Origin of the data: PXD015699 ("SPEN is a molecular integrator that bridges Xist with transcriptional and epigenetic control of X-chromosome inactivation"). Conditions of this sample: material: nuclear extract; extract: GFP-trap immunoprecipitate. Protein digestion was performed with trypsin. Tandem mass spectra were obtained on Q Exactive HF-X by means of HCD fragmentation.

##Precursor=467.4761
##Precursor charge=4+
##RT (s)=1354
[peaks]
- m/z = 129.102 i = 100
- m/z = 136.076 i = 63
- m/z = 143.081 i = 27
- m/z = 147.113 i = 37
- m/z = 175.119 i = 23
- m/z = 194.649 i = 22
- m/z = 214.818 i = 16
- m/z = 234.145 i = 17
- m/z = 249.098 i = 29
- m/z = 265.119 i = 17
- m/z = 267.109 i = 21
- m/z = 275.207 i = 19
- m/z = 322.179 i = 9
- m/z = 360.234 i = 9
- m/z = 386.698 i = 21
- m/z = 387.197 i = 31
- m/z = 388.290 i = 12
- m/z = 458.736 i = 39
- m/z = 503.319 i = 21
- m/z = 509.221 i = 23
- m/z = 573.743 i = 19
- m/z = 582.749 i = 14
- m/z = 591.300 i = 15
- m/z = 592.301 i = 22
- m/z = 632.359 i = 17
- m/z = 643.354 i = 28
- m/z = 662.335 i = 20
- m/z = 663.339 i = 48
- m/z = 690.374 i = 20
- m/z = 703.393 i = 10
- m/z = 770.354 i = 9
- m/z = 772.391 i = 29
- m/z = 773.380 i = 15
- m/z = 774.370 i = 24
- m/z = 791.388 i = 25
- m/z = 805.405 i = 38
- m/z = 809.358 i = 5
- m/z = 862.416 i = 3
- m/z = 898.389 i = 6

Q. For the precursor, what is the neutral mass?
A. With 1.00728 as the proton mass, (m/z − 1.00728) × 4 = 1865.875 Da.

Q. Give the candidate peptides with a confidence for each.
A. EHQEREPEEAEDIKK
Certainty: confident, 99%

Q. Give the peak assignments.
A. 129.102 y1-H2O | 147.113 y1 | 194.649 y3^2 | 249.098 b2-H2O | 267.109 b2 | 275.207 y2 | 388.290 y3 | 503.319 y4 | 509.221 b8-H2O^2 | 573.743 b9-H2O^2 | 582.749 b9^2 | 632.359 y5 | 663.339 y11-H2O^2 | 703.393 y6 | 809.358 b6

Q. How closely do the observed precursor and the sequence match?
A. The theoretical m/z is 467.4762, which gives an error of -0.1 ppm.

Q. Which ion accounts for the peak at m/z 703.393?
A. m/z 703.393 is y6: the last 6 residues (AEDIKK), charge 1+.

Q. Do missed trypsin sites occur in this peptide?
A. The count is 2, after R5 and K14.